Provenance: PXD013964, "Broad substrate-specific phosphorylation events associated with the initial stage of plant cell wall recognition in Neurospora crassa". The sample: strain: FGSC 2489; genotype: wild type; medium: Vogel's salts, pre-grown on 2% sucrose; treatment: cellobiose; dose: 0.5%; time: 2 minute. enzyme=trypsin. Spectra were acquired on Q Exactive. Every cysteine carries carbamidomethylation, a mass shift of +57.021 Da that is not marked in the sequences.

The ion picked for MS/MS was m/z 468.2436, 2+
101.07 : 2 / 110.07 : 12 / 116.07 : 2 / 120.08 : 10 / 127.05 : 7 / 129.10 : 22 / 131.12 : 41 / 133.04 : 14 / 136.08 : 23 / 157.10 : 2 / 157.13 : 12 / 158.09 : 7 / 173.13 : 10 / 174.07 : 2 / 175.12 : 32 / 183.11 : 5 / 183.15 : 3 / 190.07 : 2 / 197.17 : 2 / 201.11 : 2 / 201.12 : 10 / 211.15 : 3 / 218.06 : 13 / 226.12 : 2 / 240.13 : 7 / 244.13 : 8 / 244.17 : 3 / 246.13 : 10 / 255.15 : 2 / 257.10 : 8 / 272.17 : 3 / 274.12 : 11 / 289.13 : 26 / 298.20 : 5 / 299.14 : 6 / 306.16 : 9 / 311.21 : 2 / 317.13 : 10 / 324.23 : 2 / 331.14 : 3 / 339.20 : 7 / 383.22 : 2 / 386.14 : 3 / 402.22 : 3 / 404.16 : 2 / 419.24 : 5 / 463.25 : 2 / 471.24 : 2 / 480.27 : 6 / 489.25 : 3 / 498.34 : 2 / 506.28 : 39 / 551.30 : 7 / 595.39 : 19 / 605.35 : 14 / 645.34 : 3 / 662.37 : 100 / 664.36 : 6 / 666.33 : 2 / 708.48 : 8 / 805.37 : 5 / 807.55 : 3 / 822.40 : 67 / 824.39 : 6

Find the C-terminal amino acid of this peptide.
R = arginine.

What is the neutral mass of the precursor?
934.473 Da, which is the difference m/z − 1.00728 multiplied by 2.

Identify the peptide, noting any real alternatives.
ICGVSIMR
Match confidence: 99%

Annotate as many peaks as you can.
175.12 is y1+ | 306.16 is y2+ | 419.24 is y3+ | 506.28 is y4+ | 605.35 is y5+ | 662.37 is y6+ | 822.40 is y7+ | 274.12 is b2+ | 331.14 is b3+ | 158.09 is y1-NH3+ | 289.13 is y2-NH3+ | 402.22 is y3-NH3+ | 489.25 is y4-NH3+ | 645.34 is y6-NH3+ | 805.37 is y7-NH3+ | 246.13 is a2+ | 129.10 is int(GV-CO) | 157.10 is int(GV) | 173.13 is int(SI-CO) | 183.11 is int(SI-H2O) | 190.07 is int(CG-CO) | 201.12 is int(SI) | 218.06 is int(CG) | 226.12 is int(GVS-H2O) | 244.13 is int(GVS) | 317.13 is int(CGV) | 404.16 is int(CGVS) | 133.04 is C(cam) immonium

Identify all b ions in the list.
b2 and b3.

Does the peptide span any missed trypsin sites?
None present.

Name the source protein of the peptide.
uracil phosphoribosyltransferase (NCU01446, V5ILW3), residues 106 to 113.